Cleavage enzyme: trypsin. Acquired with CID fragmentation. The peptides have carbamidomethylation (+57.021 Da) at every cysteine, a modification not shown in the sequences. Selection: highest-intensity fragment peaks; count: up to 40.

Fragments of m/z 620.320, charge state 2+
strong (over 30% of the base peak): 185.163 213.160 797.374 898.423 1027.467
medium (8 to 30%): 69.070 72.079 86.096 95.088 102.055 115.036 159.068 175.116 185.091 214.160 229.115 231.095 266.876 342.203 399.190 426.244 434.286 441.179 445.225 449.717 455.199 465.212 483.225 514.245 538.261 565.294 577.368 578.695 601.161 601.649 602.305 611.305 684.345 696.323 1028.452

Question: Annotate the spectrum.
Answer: 72.079 Imm-V; 86.096 Imm-L/I; 102.055 Imm-E; 175.116 y1; 185.163 a2; 213.160 b2; 231.095 int ET; 342.203 b3; 399.190 y7²⁺; 449.717 y8²⁺; 514.245 y9²⁺; 538.261 y4; 611.305 prec-H2O²⁺; 684.345 b7-H2O; 696.323 y6; 797.374 y7; 898.423 y8; 1027.467 y9

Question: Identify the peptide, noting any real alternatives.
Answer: LVETTGTAYER [fairly confident, 90%]

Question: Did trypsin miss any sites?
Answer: No, none.

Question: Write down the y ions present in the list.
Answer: y1, y4, y6, y7, y8 and y9.

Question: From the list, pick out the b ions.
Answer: b2 and b3.

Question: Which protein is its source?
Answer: Uncharacterized protein (C439_02367, M0J5T0), residues 43 to 53.